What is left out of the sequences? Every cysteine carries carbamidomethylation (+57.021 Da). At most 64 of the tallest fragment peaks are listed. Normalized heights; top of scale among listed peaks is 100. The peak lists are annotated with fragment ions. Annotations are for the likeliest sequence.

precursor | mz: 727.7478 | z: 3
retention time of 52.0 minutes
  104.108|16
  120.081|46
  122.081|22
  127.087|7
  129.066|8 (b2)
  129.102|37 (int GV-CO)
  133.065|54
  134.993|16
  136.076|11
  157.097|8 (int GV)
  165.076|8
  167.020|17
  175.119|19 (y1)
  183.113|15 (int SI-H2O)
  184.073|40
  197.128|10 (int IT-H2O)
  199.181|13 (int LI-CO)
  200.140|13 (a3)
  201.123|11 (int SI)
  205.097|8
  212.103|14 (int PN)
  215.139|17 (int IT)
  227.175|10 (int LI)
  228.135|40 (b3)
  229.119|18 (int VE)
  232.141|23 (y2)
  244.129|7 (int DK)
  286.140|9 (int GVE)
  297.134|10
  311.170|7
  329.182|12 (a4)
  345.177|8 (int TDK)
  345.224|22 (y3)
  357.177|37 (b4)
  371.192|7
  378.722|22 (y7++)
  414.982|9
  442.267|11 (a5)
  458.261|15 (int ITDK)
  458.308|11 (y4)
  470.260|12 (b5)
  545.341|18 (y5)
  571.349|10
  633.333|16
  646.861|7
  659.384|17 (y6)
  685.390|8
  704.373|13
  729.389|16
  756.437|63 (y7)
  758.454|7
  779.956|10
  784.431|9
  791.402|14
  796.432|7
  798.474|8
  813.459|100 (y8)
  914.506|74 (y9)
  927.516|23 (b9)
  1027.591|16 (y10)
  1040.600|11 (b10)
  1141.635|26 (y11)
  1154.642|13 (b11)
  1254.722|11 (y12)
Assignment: AGVEITDKLINLTGPNSIIGR (0.99)
Calculated mass: 2180.2165 Da
Bond coverage: 16 of 20
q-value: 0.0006
Measured neutral mass: 2180.222 Da

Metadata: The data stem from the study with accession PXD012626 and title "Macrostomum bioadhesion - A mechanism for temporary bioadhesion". The sample derives from Macrostomum lignano. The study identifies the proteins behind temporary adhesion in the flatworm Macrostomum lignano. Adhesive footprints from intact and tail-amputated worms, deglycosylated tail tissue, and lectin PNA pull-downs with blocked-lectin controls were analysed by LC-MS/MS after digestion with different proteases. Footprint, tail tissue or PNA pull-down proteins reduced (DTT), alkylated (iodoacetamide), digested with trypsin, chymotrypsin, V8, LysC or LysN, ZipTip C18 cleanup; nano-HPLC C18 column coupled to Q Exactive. Conditions of this sample: strain: DV1. The peptides result from digestion with trypsin. MS2 spectra: HCD, acquired on Q Exactive.